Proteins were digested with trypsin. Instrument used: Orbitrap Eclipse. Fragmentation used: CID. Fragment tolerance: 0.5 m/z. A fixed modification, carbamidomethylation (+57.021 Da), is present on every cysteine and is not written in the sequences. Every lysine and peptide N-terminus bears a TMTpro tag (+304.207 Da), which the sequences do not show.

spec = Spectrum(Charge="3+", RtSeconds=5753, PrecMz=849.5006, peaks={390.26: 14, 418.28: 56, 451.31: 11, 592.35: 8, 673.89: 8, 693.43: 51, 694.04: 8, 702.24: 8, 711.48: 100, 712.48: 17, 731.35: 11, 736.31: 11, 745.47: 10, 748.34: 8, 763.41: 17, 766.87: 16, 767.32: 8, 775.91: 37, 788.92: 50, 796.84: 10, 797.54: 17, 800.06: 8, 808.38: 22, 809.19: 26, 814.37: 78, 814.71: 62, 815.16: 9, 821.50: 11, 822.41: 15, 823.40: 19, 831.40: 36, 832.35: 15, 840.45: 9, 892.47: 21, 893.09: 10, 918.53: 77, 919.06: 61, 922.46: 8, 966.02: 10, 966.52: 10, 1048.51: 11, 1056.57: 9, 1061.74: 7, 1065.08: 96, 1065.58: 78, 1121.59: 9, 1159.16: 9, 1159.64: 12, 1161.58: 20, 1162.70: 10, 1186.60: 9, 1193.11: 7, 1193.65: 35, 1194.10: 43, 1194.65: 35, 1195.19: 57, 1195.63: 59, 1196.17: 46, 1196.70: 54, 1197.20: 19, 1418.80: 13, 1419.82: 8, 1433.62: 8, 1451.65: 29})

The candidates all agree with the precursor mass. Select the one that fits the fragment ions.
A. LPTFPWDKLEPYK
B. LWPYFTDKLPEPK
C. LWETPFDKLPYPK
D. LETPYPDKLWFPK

LPTFPWDKLEPYK (A). Totals of matched b and y ions: 13 for A, 4 for B, 8 for C and 5 for D.

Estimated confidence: 99%
Peak annotations:
711.48,y3
1065.08,y12++
918.53,b10++
418.28,b1
693.43,y6++ or y3-H2O
892.47,y9++
1161.58,b7
823.40,y4-NH3
763.41,b4
797.54,b8++
712.48,y3 isotope
822.41,y4-H2O
390.26,a1
1048.51,b12++
451.31,y1
966.02,y10++
745.47,b4-H2O
1162.70,b7 isotope
840.45,y4